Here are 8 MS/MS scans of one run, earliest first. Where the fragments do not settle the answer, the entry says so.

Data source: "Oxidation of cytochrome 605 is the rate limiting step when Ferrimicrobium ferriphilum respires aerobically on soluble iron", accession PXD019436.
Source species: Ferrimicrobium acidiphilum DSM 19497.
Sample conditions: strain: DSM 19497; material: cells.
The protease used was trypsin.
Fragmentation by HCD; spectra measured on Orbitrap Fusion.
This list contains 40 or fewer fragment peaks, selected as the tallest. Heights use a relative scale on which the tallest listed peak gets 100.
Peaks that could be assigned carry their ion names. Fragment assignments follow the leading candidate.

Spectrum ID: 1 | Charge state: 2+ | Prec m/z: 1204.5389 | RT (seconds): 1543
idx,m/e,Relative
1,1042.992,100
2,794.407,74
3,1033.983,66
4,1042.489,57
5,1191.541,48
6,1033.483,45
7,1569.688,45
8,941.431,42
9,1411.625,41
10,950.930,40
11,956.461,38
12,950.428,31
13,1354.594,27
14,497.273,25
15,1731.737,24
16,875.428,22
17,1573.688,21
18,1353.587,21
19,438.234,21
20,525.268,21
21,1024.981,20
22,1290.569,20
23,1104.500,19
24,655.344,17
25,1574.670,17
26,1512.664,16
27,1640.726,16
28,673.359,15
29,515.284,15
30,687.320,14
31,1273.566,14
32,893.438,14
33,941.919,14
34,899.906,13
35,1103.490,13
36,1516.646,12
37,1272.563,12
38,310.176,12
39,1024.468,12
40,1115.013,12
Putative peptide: unknown

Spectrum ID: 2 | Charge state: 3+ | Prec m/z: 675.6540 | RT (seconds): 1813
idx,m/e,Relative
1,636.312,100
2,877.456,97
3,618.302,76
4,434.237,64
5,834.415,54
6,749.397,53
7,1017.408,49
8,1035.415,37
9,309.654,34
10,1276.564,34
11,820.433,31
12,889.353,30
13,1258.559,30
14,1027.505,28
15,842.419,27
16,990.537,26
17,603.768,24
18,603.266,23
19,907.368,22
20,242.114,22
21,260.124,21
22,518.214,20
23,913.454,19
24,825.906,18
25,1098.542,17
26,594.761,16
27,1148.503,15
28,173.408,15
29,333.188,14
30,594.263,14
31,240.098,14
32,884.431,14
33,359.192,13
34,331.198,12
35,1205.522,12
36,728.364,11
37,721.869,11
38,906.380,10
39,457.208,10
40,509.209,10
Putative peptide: unidentified

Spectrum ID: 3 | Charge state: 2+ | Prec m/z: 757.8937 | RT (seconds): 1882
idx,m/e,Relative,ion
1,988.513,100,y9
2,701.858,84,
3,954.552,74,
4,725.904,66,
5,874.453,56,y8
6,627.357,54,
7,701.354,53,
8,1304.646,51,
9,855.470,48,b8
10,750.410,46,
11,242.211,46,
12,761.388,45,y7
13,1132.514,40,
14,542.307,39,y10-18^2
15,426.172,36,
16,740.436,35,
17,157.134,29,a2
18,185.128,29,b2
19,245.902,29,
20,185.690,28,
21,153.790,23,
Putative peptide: ALNDINLTVEAGER
Confidence: fairly confident

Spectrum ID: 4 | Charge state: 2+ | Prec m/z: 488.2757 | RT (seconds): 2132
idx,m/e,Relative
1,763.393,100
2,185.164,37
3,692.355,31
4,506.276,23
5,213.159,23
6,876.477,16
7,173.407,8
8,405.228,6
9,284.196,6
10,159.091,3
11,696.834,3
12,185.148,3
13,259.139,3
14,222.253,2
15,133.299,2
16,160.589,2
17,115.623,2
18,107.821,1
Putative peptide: no reliable match

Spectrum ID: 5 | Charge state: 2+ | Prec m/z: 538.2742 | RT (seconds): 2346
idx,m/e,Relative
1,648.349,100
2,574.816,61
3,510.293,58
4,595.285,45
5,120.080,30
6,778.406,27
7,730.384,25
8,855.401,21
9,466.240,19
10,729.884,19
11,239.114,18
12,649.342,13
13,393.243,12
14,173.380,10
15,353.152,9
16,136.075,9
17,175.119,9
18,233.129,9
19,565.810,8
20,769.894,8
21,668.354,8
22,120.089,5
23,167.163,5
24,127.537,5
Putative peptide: no peptide assigned

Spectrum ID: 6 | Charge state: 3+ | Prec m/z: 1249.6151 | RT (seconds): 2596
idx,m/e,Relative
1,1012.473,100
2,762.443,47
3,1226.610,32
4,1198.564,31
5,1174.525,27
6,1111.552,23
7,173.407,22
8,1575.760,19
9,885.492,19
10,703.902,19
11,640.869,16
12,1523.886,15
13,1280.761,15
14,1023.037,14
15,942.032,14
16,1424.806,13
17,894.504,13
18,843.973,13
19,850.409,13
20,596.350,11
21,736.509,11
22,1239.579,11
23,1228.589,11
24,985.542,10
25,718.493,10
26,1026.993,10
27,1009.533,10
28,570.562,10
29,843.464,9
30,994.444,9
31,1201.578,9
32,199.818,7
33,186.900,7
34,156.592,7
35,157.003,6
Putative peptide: unassigned

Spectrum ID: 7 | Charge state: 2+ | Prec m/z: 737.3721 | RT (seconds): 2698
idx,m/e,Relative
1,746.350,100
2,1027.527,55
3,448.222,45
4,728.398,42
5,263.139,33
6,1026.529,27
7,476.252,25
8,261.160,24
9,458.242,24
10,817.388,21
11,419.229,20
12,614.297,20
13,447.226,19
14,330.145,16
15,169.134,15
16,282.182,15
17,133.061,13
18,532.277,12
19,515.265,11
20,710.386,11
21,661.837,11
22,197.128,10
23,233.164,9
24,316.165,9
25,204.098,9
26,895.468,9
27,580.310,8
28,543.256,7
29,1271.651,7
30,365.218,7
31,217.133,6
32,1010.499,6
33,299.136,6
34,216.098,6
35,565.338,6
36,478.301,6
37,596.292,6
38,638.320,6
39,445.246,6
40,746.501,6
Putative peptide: unassigned

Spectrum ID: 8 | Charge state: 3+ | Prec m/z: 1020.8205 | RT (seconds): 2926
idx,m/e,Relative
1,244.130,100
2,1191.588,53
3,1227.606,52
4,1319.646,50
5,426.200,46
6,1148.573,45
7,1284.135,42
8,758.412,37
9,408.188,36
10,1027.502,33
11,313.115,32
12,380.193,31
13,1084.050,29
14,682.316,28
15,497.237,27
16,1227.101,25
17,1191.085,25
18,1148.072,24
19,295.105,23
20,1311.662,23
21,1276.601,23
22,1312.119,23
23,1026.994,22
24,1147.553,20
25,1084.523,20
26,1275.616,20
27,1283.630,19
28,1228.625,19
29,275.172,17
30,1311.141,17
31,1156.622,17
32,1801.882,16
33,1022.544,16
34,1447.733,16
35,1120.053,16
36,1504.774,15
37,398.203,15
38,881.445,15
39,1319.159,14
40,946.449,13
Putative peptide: not identified